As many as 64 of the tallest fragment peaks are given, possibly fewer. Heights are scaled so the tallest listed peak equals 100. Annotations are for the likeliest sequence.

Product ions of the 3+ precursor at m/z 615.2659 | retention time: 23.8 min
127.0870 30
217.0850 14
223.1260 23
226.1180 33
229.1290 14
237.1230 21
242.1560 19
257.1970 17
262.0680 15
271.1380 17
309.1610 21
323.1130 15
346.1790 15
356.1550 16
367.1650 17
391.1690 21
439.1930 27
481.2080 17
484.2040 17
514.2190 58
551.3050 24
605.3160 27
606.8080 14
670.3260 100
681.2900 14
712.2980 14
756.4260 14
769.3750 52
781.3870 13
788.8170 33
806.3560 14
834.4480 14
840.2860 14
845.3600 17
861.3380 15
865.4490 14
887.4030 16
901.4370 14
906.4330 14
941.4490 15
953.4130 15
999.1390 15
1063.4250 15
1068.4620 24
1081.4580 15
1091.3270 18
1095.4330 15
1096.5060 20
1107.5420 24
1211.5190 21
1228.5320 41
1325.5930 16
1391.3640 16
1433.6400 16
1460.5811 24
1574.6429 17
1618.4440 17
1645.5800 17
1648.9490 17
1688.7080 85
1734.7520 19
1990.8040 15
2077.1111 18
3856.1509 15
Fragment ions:
y6 670.3260
y5 514.2190
y7 769.3750
y14++ 788.8170
a2 127.0870
y11 1211.5190
y10 1096.5060
internal-PPGD 367.1650
y15++ 845.3600
y8 906.4330
Suggested sequence: GPLDFCDSCHVRPPGDE, probability 99%
Molecular formula: C77H114N22O27S2
Calculated mass: 1842.7665 Da
Precursor mass error: +5.1 ppm
Cleavages seen: 8 of 16
Protein match: WW domain binding protein 1-like (WBP1L, Q9NX94)
Protein positions: 279-295

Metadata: Organism of origin: Homo sapiens. Measurement was carried out with no protease digestion. MS used: TripleTOF 5600.